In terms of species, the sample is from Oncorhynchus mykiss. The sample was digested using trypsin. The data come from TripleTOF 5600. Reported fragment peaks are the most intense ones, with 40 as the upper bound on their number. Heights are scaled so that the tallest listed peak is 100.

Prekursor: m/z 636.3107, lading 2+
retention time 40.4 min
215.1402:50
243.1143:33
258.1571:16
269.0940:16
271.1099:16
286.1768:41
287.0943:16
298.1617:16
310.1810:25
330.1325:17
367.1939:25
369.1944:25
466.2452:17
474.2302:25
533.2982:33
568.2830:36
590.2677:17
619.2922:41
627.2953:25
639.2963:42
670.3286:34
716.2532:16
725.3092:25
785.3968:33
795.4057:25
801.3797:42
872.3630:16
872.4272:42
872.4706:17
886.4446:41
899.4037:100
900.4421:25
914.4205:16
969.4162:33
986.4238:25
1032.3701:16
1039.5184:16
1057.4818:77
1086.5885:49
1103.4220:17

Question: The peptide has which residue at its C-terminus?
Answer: Lysine, K.

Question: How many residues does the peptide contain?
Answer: Residues: 11.

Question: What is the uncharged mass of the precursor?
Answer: The value is 1270.607 Da, the product of (m/z − 1.00728) and 2.

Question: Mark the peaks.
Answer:
  899.4037 y7
  1057.4818 y9
  215.1402 b2
  639.2963 y5
  286.1768 b3
  969.4162 y8-NH3
  310.1810 y2
  627.2953 precursor-H2O(2+)
  330.1325 int AEE

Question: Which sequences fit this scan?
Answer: TLASPYAEEYK
Est. probability: 0.99
Could also be: none

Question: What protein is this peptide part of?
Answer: Apolipoprotein A-I-2 (O57524), residues 203 to 213.